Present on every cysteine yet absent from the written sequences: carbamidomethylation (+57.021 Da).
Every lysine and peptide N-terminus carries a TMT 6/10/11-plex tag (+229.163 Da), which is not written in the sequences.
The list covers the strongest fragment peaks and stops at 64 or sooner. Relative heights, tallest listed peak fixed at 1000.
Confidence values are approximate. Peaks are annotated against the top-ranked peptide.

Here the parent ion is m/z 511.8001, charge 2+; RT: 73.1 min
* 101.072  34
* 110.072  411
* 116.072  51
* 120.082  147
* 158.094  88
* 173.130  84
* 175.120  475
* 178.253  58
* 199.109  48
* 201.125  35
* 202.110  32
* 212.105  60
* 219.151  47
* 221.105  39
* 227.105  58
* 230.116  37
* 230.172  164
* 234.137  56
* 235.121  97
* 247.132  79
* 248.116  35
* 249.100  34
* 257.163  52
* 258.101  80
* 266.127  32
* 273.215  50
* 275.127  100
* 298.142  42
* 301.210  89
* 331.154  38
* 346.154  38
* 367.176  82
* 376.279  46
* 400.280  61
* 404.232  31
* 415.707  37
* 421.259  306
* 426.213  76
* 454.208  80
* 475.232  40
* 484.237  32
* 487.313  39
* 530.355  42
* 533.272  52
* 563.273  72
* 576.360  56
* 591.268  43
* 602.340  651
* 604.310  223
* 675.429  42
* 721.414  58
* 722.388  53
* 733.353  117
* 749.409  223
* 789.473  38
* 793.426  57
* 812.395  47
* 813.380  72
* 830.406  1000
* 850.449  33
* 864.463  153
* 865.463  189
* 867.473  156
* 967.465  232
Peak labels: {"y(1)": 175.120, "y(3)": 421.259, "y(6)": 722.388, "b(1)": 301.210, "b(2)": 400.280, "b(3)": 487.313, "b(4)": 602.340, "b(5)": 749.409, "y(1)-17": 158.094, "y(2)-17": 257.163, "y(3)-17": 404.232, "a(1)": 273.215, "a(5)": 721.414, "immonium F": 120.082, "whole tag": 230.172}
Potential peptides:
1) AVSDFVR, near certain, 99%
Mods: only the fixed ones; Formula: C43[13C]4H76N11[15N]O13; Theoretical neutral mass: 1021.5759 Da; Explained intensity: 35%; Bond coverage: 6 of 6; Protein: Type II secretion system protein E (Dhaf_3555, B8FQB2); Position in protein: 152-158; Taxon: Desulfitobacterium hafniense; Precursor neutral mass: 1021.586 Da; Residues whose order the peaks leave open: none

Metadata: The sample was taken from Desulfitobacterium hafniense DCB-2. Conditions of this sample: strain: DCB-2; material: cells; extract: OFF-Gel peptide fraction; fraction: 04. The digesting enzyme was trypsin. Peptides were fragmented with HCD and the spectra were recorded on Orbitrap Fusion Lumos.